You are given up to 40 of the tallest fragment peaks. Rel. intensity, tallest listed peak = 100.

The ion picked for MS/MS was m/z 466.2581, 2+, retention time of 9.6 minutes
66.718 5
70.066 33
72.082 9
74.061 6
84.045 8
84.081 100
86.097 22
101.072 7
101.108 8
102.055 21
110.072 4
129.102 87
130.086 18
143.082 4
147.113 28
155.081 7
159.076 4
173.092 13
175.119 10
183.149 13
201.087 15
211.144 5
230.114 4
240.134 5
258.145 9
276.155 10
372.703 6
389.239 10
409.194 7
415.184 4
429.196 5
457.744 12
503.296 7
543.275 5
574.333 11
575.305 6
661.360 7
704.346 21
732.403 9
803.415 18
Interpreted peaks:
- y1, 147.113
- y2, 276.155
- y3, 389.239
- y5, 575.305
- y6, 704.346
- y7, 803.415
- b5, 543.275
- y1-H2O, 129.102
- y1-NH3, 130.086
- y2-H2O, 258.145
- b2-NH3, 211.144
- a1, 101.108
- parent-NH3++, 457.744
- internal VEAD, 415.184
- internal EADI, 429.196
- V immonium, 72.082
- E-H2O immonium, 84.045
- K-NH3 immonium, 84.081
- L/I immonium, 86.097
- E immonium, 102.055
Peptide matches:
1. KVEADIEK (0.99)
Mods: none; Molecular formula: C40H70N10O15; Theoretical neutral mass: 930.5022 Da; Share of listed intensity explained: 69%; Cleavages seen: 6 of 7; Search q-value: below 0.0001; Protein's organism: Myxococcus xanthus; Order not fixed by the main ion series: A4-D5

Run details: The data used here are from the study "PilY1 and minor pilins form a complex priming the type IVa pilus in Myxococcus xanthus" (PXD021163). The material is from Myxococcus xanthus DK 1622. Conditions of this sample: strain: DK1622 derivative. Enzymatic digestion was performed using trypsin. Acquisition instrument: Q Exactive.